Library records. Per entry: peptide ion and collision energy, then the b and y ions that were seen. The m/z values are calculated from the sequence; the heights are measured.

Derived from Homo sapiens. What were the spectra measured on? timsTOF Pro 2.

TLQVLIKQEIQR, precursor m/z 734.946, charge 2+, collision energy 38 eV
215.139, 100 b2
303.178, 38 y2
343.198, 31 b3
416.262, 20 y3
442.266, 57 b4
545.304, 33 y4
555.350, 19 b5
668.434, 21 b6
673.363, 41 y5
801.458, 76 y6
914.542, 19 y7
1027.626, 35 y8
1126.694, 21 y9
1166.714, 31 b10
1254.753, 36 y10

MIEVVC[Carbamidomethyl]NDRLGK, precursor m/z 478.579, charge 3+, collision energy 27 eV
431.714, 26 y7(2+)
473.319, 10 y4
481.248, 100 y8(2+)
588.346, 14 y5
595.303, 37 y10(2+)
702.389, 12 y6
846.385, 13 b7
862.420, 20 y7
961.488, 21 y8
1060.557, 5 y9

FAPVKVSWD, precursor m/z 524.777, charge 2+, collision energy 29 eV
407.156, 23 y3
506.225, 58 y4
634.320, 98 y5
733.388, 67 y6
830.441, 100 y7

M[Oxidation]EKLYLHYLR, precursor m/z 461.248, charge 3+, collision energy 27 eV
288.203, 99 y2
518.264, 45 b4
588.325, 100 y4
617.851, 52 y9(2+)
681.328, 72 b5
701.409, 23 y5
794.412, 26 b6
864.473, 33 y6
931.471, 50 b7

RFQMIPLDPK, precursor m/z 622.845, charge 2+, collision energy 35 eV
244.166, 47 y2
432.235, 15 b3
563.276, 18 b4
569.329, 25 y5
676.360, 19 b5
1001.524, 100 b8